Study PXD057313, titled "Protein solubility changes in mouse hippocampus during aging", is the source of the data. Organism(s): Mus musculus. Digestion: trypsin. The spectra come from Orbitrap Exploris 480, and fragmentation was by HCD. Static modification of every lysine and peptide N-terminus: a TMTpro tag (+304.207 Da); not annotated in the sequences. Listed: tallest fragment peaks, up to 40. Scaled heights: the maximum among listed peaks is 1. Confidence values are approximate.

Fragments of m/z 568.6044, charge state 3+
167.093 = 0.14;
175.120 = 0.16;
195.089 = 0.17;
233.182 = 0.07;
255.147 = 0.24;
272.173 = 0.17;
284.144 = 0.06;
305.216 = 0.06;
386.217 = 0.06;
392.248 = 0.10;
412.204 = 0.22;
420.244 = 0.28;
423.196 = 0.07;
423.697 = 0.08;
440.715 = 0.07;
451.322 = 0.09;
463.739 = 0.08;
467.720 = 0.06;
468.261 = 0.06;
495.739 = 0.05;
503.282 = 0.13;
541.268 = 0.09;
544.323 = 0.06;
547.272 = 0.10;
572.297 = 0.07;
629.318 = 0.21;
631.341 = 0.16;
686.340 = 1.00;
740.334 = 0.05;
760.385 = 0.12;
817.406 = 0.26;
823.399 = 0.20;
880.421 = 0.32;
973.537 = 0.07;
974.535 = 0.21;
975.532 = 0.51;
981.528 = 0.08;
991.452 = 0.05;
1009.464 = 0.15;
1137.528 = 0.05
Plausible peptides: {"DM(ox)QEGHGGWNPR": "99%"}
Modifications: oxidation on M2
Calculated mass: 1702.7806 Da
Cleavages seen: 11 of 11
Precursor neutral mass: 1702.791 Da
Stretches of unproven order: none
Peak labels: int. GH-CO 167.093, y1 175.120, int. GH 195.089, y2-NH3 255.147, y2 272.173, whole tag 305.216, y3 386.217, a1 392.248, y7^2+ 412.204, b1 420.244, y8^2+ 440.715, b2-CH4SO 503.282, parent-CH4SO^3+ 547.272, y4 572.297, y5 629.318, b3-CH4SO 631.341, y6 686.340, b4-CH4SO 760.385, b5-CH4SO 817.406, y7 823.399, y8 880.421, y9-H2O 991.452, y9 1009.464, y10 1137.528